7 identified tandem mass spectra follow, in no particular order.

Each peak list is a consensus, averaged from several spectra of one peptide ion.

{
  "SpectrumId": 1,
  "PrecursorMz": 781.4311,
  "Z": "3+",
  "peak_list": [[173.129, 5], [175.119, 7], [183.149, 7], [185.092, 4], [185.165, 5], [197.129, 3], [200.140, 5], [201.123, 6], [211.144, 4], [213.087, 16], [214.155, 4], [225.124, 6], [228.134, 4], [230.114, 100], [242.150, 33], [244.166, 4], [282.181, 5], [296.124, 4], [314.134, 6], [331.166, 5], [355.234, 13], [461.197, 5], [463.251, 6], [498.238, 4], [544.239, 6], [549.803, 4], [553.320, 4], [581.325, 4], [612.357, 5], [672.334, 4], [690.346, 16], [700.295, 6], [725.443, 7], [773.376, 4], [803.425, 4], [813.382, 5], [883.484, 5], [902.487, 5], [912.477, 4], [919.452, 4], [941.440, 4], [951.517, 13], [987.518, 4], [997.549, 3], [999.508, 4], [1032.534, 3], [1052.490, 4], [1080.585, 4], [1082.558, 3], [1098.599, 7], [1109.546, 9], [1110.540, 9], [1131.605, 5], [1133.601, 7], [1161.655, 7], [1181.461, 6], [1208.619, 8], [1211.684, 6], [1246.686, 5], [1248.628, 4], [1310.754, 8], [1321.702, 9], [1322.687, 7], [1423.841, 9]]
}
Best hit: KMAPALLTGNTIVIKPSEFTPN (fairly confident)
Formula: C106H176N26O31S
Taxon: Escherichia coli
Peak labels: int. PS at 185.092 | y2-NH3 at 213.087 | y2 at 230.114 | int. PAL at 282.181 | y3-NH3 at 314.134 | y3 at 331.166 | int. PSEF at 461.197 | b11++ at 549.803 | b6 at 612.357 | b7 at 725.443 | y8 at 919.452 | b10 at 997.549 | y9 at 1032.534 | b11-H2O at 1080.585 | b11 at 1098.599 | y10 at 1131.605 | b12 at 1211.684 | b13 at 1310.754 | b14 at 1423.841

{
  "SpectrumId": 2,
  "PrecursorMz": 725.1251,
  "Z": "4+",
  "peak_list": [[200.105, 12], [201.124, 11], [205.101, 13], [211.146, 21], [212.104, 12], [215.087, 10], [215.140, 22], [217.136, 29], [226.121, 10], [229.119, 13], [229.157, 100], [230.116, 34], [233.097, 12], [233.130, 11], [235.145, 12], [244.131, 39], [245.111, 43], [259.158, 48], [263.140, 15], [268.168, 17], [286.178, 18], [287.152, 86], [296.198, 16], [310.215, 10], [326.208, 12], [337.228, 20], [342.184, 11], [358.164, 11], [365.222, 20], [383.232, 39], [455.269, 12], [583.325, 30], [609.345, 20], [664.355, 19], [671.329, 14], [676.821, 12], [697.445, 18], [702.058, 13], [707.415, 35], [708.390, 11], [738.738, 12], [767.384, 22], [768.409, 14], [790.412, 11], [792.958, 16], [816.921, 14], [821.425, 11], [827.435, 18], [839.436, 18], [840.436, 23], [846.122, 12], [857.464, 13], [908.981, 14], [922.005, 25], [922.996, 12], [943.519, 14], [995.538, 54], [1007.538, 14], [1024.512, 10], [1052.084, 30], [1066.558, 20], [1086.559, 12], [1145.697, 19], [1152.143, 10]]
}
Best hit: MTESFAQLFEESLKEIETRPGSIVR (fairly confident)
Formula: C127H205N33O42S
Peak labels: a2 at 205.101 | b2-H2O at 215.087 | b2 at 233.097 | y14++ at 792.958 | y22+++ at 846.122 | y16++ at 922.005 | y17++ at 995.538 | y18++ at 1052.084

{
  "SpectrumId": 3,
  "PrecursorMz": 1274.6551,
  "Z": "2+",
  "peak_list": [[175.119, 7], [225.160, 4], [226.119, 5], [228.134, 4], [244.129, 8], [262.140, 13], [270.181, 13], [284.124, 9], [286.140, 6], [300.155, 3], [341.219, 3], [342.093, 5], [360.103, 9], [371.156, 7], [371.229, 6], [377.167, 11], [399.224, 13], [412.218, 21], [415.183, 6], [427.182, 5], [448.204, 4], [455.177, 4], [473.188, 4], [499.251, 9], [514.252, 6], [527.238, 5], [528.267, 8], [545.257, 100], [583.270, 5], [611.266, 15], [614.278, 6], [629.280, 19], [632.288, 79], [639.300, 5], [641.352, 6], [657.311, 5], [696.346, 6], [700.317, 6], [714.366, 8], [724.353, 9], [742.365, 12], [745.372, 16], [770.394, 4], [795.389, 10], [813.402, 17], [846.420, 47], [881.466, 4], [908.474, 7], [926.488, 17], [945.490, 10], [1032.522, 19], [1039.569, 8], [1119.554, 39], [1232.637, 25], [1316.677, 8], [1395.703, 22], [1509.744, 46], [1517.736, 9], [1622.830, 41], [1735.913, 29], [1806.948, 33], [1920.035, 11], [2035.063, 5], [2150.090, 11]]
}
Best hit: LGVEN[Deamidated]DIALLNYLSSVTLSPADKD (confident)
Formula: C112H182N26O41
Taxon: Escherichia coli
Peak labels: int. LN at 228.134 | y2-H2O at 244.129 | y2 at 262.140 | b3 at 270.181 | int. PAD at 284.124 | int. GVE at 286.140 | int. DIA at 300.155 | int. LLN at 341.219 | int. EN[Deamidated]D-H2O at 342.093 | int. EN[Deamidated]D at 360.103 | int. SPAD at 371.156 | a4 at 371.229 | y3 at 377.167 | b4 at 399.224 | int. PADK at 412.218 | int. N[Deamidated]DIA at 415.183 | y4 at 448.204 | int. EN[Deamidated]DI at 473.188 | b5 at 514.252 | y5 at 545.257 | b6-H2O at 611.266 | y6-H2O at 614.278 | b6 at 629.280 | y6 at 632.288 | a7 at 714.366 | b7-H2O at 724.353 | b7 at 742.365 | y7 at 745.372 | b8-H2O at 795.389 | b8 at 813.402 | y8 at 846.420 | b9-H2O at 908.474 | b9 at 926.488 | y9 at 945.490 | y10 at 1032.522 | b10 at 1039.569 | y11 at 1119.554 | y12 at 1232.637 | b12 at 1316.677 | y13 at 1395.703 | y14 at 1509.744 | y15 at 1622.830 | y16 at 1735.913 | y17 at 1806.948 | y18 at 1920.035 | y19 at 2035.063 | y20 at 2150.090

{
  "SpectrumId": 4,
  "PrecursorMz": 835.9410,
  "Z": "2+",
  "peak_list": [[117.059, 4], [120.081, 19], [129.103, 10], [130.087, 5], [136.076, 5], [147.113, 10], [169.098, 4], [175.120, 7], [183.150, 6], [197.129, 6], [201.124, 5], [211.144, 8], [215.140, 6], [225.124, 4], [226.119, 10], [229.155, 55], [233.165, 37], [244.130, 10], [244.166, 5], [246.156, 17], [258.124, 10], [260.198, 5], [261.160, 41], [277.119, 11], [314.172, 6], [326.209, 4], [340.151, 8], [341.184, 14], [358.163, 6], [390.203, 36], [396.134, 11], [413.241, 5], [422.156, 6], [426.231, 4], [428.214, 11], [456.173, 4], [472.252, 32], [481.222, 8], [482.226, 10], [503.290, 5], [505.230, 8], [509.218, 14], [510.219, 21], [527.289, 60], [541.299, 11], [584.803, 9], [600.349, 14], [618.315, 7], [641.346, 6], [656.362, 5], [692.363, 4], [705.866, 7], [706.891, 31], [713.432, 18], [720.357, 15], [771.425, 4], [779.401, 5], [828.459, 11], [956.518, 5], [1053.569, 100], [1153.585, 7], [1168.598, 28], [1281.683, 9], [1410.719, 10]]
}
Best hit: LFEIDPQDIKPEAR (confident)
Formula: C75H119N19O24
Peak labels: immonium F at 120.081 | y1 at 175.120 | int. PQ at 226.119 | a2 at 233.165 | y2 at 246.156 | b2 at 261.160 | int. FE at 277.119 | int. EID-H2O at 340.151 | int. EID at 358.163 | b3 at 390.203 | int. KPEA at 426.231 | int. DPQD at 456.173 | y4 at 472.252 | b4 at 503.290 | int. FEID at 505.230 | y9++ at 527.289 | y10++ at 584.803 | y5 at 600.349 | b5 at 618.315 | y11++ at 641.346 | y12++ at 705.866 | y6 at 713.432 | y13++ at 779.401 | y7 at 828.459 | y8 at 956.518 | y9 at 1053.569 | y10 at 1168.598 | y11 at 1281.683 | y12 at 1410.719

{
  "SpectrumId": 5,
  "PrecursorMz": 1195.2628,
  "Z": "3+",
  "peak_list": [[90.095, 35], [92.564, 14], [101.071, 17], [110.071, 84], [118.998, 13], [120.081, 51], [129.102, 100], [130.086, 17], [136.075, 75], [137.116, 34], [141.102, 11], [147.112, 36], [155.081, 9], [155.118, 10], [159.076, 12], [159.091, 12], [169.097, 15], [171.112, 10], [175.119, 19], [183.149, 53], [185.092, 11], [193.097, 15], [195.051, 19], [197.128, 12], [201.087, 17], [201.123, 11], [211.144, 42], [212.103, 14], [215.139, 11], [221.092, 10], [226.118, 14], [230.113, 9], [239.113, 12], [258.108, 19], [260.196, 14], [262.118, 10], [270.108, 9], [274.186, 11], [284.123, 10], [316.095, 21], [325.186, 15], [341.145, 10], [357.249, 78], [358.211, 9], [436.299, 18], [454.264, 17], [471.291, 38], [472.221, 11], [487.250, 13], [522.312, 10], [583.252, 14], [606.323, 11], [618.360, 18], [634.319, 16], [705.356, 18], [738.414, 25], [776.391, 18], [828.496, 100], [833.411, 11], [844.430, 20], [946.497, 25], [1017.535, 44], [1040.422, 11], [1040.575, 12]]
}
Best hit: KTGEAFAAGLAPDCAITVHTQADTSSPDPLFNPLK (fairly confident)
Formula: C158H247N41O52S
Taxon: Escherichia coli
Peak labels: immonium Q at 101.071 | immonium H at 110.071 | immonium F at 120.081 | y1-H2O at 129.102 | y1-NH3 at 130.086 | int. AP-CO at 141.102 | y1 at 147.112 | int. TG at 159.076 | int. AP at 169.097 | int. GL at 171.112 | int. PL-CO at 183.149 | int. SP at 185.092 | int. IT-H2O at 197.128 | int. EA at 201.087 | int. TV at 201.123 | int. PL at 211.144 | int. NP at 212.103 | int. IT at 215.139 | int. TQ at 230.113 | int. HT at 239.113 | int. GEA at 258.108 | y2 at 260.196 | int. FN at 262.118 | int. APD at 284.123 | int. PDC at 316.095 | int. NPL at 325.186 | y3 at 357.249 | int. PLF at 358.211 | y4-NH3 at 454.264 | y4 at 471.291 | b5 at 487.250 | a6 at 606.323 | y5 at 618.360 | b6 at 634.319 | b7 at 705.356 | b8 at 776.391 | y7 at 828.496 | b9 at 833.411 | b10 at 946.497 | b11 at 1017.535 | y9 at 1040.575

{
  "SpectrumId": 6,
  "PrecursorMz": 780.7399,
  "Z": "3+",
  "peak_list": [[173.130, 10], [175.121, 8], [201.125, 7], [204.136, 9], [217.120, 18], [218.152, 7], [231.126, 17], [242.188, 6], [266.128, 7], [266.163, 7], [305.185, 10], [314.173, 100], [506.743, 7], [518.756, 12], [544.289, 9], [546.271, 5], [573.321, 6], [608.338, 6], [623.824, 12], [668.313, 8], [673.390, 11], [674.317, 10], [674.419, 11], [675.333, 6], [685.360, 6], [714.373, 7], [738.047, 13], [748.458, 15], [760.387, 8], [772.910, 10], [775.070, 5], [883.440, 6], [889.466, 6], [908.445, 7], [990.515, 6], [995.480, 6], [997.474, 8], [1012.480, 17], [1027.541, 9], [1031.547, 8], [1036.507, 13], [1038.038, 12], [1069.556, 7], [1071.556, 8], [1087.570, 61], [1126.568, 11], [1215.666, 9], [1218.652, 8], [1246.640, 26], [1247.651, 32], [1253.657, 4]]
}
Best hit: KHGMMANIEIKPTTDTGPLTGK (fairly confident)
Formula: C100H170N28O32S2
Peak labels: y4-NH3++ at 201.125 | y2 at 204.136 | b2 at 266.163 | y3 at 305.185 | b9++ at 506.743 | y11++ at 544.289 | y12++ at 608.338 | y7 at 673.390 | y21+++ at 738.047 | precursor-NH3+++ at 775.070 | b8 at 883.440 | y9 at 889.466 | y10 at 990.515 | b9 at 1012.480 | y20++ at 1038.038 | y11-H2O at 1069.556 | y11 at 1087.570 | y12 at 1215.666 | b11 at 1253.657

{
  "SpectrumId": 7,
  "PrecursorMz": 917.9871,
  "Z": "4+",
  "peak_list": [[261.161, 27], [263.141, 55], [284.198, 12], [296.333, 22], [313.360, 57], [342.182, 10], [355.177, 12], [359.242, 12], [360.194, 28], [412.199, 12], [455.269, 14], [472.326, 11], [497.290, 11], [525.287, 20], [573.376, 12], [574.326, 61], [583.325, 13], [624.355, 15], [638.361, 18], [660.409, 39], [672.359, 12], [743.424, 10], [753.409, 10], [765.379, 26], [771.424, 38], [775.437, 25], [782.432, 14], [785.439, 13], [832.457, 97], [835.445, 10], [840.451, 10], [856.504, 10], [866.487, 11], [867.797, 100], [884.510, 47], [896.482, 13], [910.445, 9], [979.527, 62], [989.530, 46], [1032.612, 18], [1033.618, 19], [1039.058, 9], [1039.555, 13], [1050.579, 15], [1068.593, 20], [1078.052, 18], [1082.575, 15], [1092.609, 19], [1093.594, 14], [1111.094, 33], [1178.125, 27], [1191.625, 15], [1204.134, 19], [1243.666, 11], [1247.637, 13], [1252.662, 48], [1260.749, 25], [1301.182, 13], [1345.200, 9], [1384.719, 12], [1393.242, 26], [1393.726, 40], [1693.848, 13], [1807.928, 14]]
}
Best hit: LFVGPWALPSPPWGSVWLDRESVLFGDSTLALR (confident)
Formula: C175H258N42O45
Taxon: Escherichia coli
Peak labels: b2 at 261.161 | int. PWA at 355.177 | y3 at 359.242 | int. GPWA at 412.199 | y4 at 472.326 | y5 at 573.376 | y6 at 660.409 | a7 at 743.424 | b7-H2O at 753.409 | b7 at 771.424 | y7 at 775.437 | y14++ at 782.432 | y8 at 832.457 | y22+++ at 835.445 | a8 at 856.504 | b8-H2O at 866.487 | y23+++ at 867.797 | b8 at 884.510 | y16++ at 896.482 | y9 at 979.527 | y17++ at 989.530 | y18++ at 1039.058 | y18++ M+1 at 1039.555 | b10-H2O at 1050.579 | b10 at 1068.593 | y19++ at 1082.575 | y10 at 1092.609 | y20++ at 1111.094 | y21++ at 1204.134 | y22-H2O++ at 1243.666 | y22++ at 1252.662 | y23++ at 1301.182 | y25-NH3++ at 1384.719 | y25++ at 1393.242 | y25++ M+1 at 1393.726

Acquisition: Origin (species): Escherichia coli. Fragmented by HCD.